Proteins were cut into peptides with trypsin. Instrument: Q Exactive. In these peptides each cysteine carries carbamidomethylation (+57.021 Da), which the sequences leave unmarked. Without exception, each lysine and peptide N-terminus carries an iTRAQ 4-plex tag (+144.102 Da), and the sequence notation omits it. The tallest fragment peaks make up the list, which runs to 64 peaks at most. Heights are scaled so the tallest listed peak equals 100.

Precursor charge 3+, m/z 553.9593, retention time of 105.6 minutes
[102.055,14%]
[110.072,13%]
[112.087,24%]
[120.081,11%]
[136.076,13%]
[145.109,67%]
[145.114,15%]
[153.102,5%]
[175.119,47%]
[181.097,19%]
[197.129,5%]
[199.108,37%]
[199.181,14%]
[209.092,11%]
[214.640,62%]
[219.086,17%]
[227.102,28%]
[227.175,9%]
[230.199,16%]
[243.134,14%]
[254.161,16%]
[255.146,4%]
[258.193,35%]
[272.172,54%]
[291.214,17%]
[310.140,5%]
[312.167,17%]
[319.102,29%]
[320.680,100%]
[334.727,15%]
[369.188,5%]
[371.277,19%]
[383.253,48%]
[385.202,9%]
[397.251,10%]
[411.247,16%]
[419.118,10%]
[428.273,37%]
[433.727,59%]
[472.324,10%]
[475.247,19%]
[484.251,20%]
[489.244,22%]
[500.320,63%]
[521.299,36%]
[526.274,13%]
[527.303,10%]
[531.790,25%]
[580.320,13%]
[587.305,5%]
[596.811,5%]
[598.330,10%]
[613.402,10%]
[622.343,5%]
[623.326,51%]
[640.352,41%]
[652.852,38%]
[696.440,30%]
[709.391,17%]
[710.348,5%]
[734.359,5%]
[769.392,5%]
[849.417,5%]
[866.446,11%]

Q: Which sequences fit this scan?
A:
#1 ILELT[Phospho]PEPDRPR | 99%

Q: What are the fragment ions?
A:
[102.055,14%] imm(E)
[110.072,13%] unassigned
[112.087,24%] imm(R-NH3)
[120.081,11%] unassigned
[136.076,13%] unassigned
[145.109,67%] whole tag
[145.114,15%] unassigned
[153.102,5%] unassigned
[175.119,47%] y1
[181.097,19%] unassigned
[197.129,5%] unassigned
[199.108,37%] PE-CO internal
[199.181,14%] unassigned
[209.092,11%] PE-H2O internal
[214.640,62%] y3^2
[219.086,17%] unassigned
[227.102,28%] PE internal
[227.175,9%] unassigned
[230.199,16%] a1
[243.134,14%] LE internal
[254.161,16%] y2-H2O
[255.146,4%] y2-NH3
[258.193,35%] b1
[272.172,54%] y2
[291.214,17%] unassigned
[310.140,5%] unassigned
[312.167,17%] y5-NH3^2
[319.102,29%] unassigned
[320.680,100%] y5^2
[334.727,15%] unassigned
[369.188,5%] PDR internal
[371.277,19%] b2
[383.253,48%] unassigned
[385.202,9%] y6^2
[397.251,10%] unassigned
[411.247,16%] y3-NH3
[419.118,10%] unassigned
[428.273,37%] y3
[433.727,59%] y7^2
[472.324,10%] a3
[475.247,19%] y8-H3PO4^2
[484.251,20%] unassigned
[489.244,22%] unassigned
[500.320,63%] b3
[521.299,36%] precursor-H3PO4^3
[526.274,13%] y4-NH3
[527.303,10%] unassigned
[531.790,25%] y9-H3PO4^2
[580.320,13%] unassigned
[587.305,5%] unassigned
[596.811,5%] unassigned
[598.330,10%] unassigned
[613.402,10%] b4
[622.343,5%] y5-H2O
[623.326,51%] y5-NH3
[640.352,41%] y5
[652.852,38%] y11-H3PO4^2
[696.440,30%] b5-H3PO4
[709.391,17%] unassigned
[710.348,5%] unassigned
[734.359,5%] unassigned
[769.392,5%] y6
[849.417,5%] y7-NH3
[866.446,11%] y7

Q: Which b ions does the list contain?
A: b1, b2, b3 and b4.

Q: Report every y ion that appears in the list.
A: y1, y2, y3, y5, y6 and y7.

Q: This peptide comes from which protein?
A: Cyclin-dependent kinase 13 (Cdk13, Q69ZA1), residues 1241 to 1252.